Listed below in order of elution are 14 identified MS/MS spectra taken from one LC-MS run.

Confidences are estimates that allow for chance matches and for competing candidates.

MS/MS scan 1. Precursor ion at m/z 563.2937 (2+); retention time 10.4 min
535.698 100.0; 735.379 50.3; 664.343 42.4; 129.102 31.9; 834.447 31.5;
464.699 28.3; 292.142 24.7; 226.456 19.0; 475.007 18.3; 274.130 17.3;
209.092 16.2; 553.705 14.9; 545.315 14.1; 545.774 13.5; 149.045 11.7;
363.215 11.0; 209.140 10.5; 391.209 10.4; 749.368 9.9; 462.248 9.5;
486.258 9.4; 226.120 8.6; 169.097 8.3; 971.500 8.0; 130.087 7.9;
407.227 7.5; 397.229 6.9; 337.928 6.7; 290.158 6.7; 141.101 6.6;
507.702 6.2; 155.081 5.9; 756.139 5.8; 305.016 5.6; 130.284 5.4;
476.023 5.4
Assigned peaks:
664.343 → y6
735.379 → y7 +A
834.447 → y8 +V
971.500 → y9 +H
486.258 → y9 2+
155.081 → b2 +GP
292.142 → b3 +H
391.209 → b4 +V
462.248 → b5 +A
274.130 → b3-H2O
363.215 → a4
Candidate: GPHVAPAYTGR
Confidence: 0.90

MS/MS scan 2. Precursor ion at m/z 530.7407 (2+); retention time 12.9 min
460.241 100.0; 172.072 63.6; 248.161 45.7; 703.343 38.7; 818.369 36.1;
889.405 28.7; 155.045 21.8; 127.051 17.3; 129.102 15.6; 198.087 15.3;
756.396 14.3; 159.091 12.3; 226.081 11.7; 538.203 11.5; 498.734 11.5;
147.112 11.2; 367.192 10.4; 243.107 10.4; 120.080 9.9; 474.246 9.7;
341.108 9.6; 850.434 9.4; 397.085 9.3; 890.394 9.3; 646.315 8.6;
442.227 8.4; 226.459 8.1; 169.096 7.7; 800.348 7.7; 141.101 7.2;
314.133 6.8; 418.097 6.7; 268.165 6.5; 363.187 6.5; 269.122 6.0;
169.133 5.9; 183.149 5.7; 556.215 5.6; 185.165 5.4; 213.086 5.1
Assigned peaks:
147.112 → y1 +K
248.161 → y2 +T
363.187 → y3 +D
460.241 → y4 +P
646.315 → y5 +W
703.343 → y6 +G
818.369 → y7 +D
889.405 → y8 +A
172.072 → b2 +GN
243.107 → b3 +A
129.102 → y1-H2O
442.227 → y4-H2O
800.348 → y7-H2O
155.045 → b2-NH3
226.081 → b3-NH3
341.108 → b4-NH3
213.086 → int(PD)
314.133 → int(PDT)
159.091 → immonium W
Candidate: GNADGWPDTK
Confidence: 0.99

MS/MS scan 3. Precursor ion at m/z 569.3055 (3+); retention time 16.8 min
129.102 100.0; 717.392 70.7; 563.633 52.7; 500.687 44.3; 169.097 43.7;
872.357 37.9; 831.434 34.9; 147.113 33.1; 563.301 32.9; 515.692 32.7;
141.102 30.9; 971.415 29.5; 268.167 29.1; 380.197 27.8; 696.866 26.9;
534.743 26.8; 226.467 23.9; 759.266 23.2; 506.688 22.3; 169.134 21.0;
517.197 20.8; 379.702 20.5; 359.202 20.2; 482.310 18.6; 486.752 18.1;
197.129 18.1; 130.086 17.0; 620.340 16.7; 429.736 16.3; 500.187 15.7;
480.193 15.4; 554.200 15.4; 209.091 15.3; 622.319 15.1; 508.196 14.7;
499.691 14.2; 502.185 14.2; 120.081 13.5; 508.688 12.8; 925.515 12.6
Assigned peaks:
147.113 → y1 +K
620.340 → y5
717.392 → y6 +P
359.202 → y6 2+
831.434 → y7 +N
696.866 → y12 2+
129.102 → y1-H2O
130.086 → y1-NH3
622.319 → b6-NH3
379.702 → b7-H2O 2+
380.197 → b7-NH3 2+
486.752 → b9-NH3 2+
563.301 → precursor-H2O 3+
563.633 → precursor-NH3 3+
120.081 → immonium F
Candidate: QGKPVEHVNPPQTFK
Confidence: 0.90

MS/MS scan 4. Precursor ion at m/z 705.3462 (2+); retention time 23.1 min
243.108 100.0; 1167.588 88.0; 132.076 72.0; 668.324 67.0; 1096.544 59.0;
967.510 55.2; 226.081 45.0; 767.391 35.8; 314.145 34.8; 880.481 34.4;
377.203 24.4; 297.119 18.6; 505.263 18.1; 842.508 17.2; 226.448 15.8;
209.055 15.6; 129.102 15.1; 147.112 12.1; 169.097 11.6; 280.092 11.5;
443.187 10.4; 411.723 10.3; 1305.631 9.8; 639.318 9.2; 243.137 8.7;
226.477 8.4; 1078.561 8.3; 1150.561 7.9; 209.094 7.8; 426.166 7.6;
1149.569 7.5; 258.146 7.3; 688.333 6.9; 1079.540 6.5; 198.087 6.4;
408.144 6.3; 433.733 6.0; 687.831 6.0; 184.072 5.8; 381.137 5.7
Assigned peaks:
147.112 → y1 +K
377.203 → y3 +TE
505.263 → y4 +Q
668.324 → y5 +Y
767.391 → y6 +V
880.481 → y7 +L
967.510 → y8 +S
1096.544 → y9 +E
1167.588 → y10 +A
243.108 → b2 +NQ
314.145 → b3 +A
443.187 → b4 +E
129.102 → y1-H2O
258.146 → y2-H2O
1149.569 → y10-H2O
1150.561 → y10-NH3
639.318 → y11-H2O 2+
226.081 → b2-NH3
297.119 → b3-NH3
426.166 → b4-NH3
Candidate: NQAESLVYQTEK
Confidence: 0.99

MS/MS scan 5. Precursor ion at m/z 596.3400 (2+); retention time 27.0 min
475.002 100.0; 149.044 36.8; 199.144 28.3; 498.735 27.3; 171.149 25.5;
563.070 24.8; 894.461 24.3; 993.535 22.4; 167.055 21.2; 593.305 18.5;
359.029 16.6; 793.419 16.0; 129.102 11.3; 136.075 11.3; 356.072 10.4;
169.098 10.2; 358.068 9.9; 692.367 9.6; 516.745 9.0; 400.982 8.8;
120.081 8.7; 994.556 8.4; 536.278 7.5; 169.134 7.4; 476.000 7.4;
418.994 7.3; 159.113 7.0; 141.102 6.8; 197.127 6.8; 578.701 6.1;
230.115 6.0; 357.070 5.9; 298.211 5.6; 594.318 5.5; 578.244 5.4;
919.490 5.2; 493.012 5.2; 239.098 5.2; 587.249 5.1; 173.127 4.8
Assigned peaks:
536.278 → y4
593.305 → y5 +G
692.367 → y6 +V
793.419 → y7 +T
894.461 → y8 +T
993.535 → y9 +V
199.144 → b2 +VV
298.211 → b3 +V
171.149 → a2
136.075 → immonium Y
Candidate: VVVTTVGPYTR
Confidence: 0.99

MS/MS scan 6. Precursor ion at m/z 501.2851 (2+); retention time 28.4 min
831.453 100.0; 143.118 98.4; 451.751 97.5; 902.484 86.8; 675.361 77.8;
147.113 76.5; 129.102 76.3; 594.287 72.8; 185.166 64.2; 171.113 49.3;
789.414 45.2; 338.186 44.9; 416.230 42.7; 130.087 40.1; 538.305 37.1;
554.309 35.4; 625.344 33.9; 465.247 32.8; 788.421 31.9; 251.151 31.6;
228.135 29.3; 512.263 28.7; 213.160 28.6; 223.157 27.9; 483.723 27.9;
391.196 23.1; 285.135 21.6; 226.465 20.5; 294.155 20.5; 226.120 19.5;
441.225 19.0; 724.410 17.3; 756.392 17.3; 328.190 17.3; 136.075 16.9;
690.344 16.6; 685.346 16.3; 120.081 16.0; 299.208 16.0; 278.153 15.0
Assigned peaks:
147.113 → y1 +K
278.153 → y2 +M
538.305 → y4 +FL
675.361 → y5 +H
338.186 → y5 2+
831.453 → y7 +GV
416.230 → y7 2+
902.484 → y8 +A
451.751 → y8 2+
171.113 → b2 +VA
228.135 → b3 +G
724.410 → b7
129.102 → y1-H2O
130.087 → y1-NH3
143.118 → a2
285.135 → int(HF)
294.155 → int(GVH)
441.225 → int(GVHF)
120.081 → immonium F
Candidate: VAGVHFLMK
Confidence: 0.99

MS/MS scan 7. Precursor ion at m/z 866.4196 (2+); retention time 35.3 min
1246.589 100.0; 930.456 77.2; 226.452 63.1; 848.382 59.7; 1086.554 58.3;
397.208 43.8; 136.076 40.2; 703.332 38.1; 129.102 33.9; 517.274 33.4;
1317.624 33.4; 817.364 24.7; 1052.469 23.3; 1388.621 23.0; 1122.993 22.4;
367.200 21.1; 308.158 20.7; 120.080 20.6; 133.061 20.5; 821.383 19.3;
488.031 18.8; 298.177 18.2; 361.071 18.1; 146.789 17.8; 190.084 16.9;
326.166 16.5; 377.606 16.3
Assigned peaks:
517.274 → y5
703.332 → y7 +AD
817.364 → y8 +N
930.456 → y9 +L
1086.554 → y11 +GV
1246.589 → y12 +C[Carbamidomethyl]
1317.624 → y13 +A
326.166 → b3-H2O
397.208 → b4-H2O
Candidate: ELTAAC[Carbamidomethyl]GVLNADGVADR
Confidence: 0.90

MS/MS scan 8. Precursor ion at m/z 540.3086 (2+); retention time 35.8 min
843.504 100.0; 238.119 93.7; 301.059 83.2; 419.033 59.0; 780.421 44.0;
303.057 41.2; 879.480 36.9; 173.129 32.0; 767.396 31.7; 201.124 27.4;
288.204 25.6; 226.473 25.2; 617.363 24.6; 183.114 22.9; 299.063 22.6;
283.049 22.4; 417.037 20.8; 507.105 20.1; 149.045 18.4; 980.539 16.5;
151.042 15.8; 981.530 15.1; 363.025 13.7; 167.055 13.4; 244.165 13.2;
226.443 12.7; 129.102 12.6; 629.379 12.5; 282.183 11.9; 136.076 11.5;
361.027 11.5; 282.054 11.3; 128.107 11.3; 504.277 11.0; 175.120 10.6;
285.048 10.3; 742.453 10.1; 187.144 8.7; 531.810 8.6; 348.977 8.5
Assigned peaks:
175.120 → y1 +R
288.204 → y2 +I
504.277 → y4 +TD
617.363 → y5 +L
780.421 → y6 +Y
879.480 → y7 +V
980.539 → y8 +T
201.124 → b2 +VT
183.114 → b2-H2O
282.183 → b3-H2O
173.129 → a2
136.076 → immonium Y
Candidate: VTVYLTDIR
Confidence: 0.99

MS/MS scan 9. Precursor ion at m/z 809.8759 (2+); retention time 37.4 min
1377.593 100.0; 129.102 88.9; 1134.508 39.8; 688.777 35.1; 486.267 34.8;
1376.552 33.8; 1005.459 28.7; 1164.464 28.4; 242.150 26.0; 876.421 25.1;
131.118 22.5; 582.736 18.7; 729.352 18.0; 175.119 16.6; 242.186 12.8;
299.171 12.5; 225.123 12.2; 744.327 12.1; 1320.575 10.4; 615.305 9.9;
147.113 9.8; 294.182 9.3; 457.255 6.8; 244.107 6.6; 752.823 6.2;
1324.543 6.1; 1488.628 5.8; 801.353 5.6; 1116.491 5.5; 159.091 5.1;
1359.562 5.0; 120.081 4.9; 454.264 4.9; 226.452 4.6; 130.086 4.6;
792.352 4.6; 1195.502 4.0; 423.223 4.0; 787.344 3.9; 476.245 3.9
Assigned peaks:
175.119 → y1 +R
486.267 → y4 +PVD
615.305 → y5 +E
729.352 → y6 +N
876.421 → y7 +F
1005.459 → y8 +E
1134.508 → y9 +E
1320.575 → y10 +W
1377.593 → y11 +G
242.150 → b2 +LQ
299.171 → b3 +G
1116.491 → y9-H2O
1488.628 → y12-NH3
744.327 → y12-H2O 2+
225.123 → b2-NH3
244.107 → int(GW)
120.081 → immonium F
159.091 → immonium W
Candidate: LQGWEEFNEPVDR
Confidence: 0.99

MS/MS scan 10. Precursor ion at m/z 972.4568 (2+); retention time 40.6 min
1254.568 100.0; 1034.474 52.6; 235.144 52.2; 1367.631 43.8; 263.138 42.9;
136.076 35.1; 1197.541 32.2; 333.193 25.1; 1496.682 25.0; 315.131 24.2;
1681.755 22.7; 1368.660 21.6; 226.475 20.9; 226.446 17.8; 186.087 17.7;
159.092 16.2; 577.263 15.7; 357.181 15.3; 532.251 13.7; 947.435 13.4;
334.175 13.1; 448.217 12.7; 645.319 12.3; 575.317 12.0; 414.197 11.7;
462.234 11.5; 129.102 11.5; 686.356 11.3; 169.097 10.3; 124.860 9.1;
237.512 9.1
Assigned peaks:
333.193 → y2 +WK
462.234 → y3 +E
575.317 → y4 +I
947.435 → y7 +EDQ
1034.474 → y8 +S
1197.541 → y9 +Y
1254.568 → y10 +G
1367.631 → y11 +L
1496.682 → y12 +E
1681.755 → y14 +AN
263.138 → b2 +YV
334.175 → b3 +A
448.217 → b4 +N
577.263 → b5 +E
129.102 → y1-H2O
686.356 → y5-NH3
235.144 → a2
186.087 → int(AN)
315.131 → int(ANE)
414.197 → int(VANE)
136.076 → immonium Y
159.092 → immonium W
Candidate: YVANELGYSEDQIEWK
Confidence: 0.99

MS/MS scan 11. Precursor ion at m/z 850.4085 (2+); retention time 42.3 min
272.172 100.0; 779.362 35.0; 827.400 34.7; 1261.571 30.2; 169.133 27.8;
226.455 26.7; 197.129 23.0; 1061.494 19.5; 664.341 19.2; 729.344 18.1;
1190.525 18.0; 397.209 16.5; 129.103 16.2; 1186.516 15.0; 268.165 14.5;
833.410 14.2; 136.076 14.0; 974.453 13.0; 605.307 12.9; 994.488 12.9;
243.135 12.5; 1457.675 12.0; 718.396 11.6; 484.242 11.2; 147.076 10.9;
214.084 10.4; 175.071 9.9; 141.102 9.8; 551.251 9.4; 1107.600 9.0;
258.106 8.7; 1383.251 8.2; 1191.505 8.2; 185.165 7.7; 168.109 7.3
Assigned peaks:
272.172 → y2 +PR
827.400 → y7
974.453 → y8 +F
1061.494 → y9 +S
1190.525 → y10 +E
1261.571 → y11 +A
1457.675 → y13 +PV
729.344 → y13 2+
243.135 → b2 +IE
169.133 → int(PV-CO)
197.129 → int(PV)
268.165 → int(PVA)
397.209 → int(EPVA)
484.242 → int(PVAES)
Candidate: IEPVAESFPDDLDPR
Confidence: 0.99

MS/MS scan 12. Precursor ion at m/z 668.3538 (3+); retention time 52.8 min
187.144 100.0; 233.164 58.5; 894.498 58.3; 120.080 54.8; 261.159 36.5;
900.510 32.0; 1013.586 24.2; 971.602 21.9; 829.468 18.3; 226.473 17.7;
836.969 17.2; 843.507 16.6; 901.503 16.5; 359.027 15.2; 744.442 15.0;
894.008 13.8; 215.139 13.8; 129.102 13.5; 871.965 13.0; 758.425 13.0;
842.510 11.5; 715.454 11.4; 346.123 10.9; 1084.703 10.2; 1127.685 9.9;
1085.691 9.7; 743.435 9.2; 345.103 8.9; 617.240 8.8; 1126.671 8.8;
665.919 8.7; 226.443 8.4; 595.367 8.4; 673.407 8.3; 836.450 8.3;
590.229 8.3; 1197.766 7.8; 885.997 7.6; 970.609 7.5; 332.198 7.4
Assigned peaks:
595.367 → y5
758.425 → y6 +Y
829.468 → y7 +A
900.510 → y8 +A
1013.586 → y9 +L
1126.671 → y10 +I
836.450 → y15 2+
871.965 → y16 2+ +A
261.159 → b2 +FL
332.198 → b3 +A
233.164 → a2
346.123 → int(TDE)
120.080 → immonium F
Candidate: FLAATDEEILAAYHLVAR
Confidence: 0.90

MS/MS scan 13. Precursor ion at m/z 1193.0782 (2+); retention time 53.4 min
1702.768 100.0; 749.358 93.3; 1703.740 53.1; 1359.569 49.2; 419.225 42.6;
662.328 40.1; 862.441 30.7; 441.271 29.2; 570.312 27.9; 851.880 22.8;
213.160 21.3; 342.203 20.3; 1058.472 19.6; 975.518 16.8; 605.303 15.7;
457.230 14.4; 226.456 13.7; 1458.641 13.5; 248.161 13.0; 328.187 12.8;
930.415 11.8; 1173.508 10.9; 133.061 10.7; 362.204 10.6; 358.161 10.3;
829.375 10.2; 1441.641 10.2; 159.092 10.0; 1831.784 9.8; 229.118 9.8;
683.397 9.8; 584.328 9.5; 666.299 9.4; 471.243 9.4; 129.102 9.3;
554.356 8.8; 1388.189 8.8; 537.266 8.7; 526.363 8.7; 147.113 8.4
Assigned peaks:
147.113 → y1 +K
537.266 → y4 +FEN
666.299 → y5 +E
829.375 → y6 +Y
930.415 → y7 +T
1058.472 → y9 +GA
1173.508 → y10 +D
1359.569 → y12 +GE
1458.641 → y13 +V
1702.768 → y15 +PF
851.880 → y15 2+
1831.784 → y16 +E
213.160 → b2 +VL
441.271 → b4 +ID
554.356 → b5 +L
683.397 → b6 +E
129.102 → y1-H2O
526.363 → a5
229.118 → int(ID)
342.203 → int(LID)
358.161 → int(DLE)
471.243 → int(IDLE)
Candidate: VLIDLEPFVGEDGATYEFENK
Confidence: 0.98

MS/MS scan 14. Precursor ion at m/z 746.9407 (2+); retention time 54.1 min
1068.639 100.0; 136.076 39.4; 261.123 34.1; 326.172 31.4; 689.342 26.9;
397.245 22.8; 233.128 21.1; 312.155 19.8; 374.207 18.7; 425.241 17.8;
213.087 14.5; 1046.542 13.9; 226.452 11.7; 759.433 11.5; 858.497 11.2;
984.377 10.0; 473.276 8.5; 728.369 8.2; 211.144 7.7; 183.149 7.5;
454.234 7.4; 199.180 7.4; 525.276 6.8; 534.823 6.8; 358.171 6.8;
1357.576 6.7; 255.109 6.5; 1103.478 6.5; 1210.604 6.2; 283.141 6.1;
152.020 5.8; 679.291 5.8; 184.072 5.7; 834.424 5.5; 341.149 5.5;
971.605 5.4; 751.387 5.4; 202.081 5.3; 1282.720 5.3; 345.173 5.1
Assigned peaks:
759.433 → y7
858.497 → y8 +V
971.605 → y9 +I
1068.639 → y10 +P
534.823 → y10 2+
1282.720 → y12 +DV
211.144 → b2 +LP
326.172 → b3 +D
425.241 → b4 +V
183.149 → a2
397.245 → a4
312.155 → int(PDV)
Candidate: LPDVPIVALVETAR
Confidence: 0.90

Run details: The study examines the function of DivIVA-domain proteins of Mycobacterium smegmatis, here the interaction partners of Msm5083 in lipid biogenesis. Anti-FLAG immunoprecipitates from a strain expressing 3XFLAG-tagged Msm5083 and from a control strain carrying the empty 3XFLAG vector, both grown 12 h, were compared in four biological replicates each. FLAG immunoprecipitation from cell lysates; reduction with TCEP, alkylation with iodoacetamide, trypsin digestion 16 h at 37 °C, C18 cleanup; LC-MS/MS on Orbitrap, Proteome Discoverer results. Sample conditions: organism: Mycobacterium smegmatis; material: cell lysate immunoprecipitate; treatment: anti-FLAG pull-down; time: 12 h growth. The protease used was trypsin. Fragment spectra were generated by HCD and measured on orbitrap.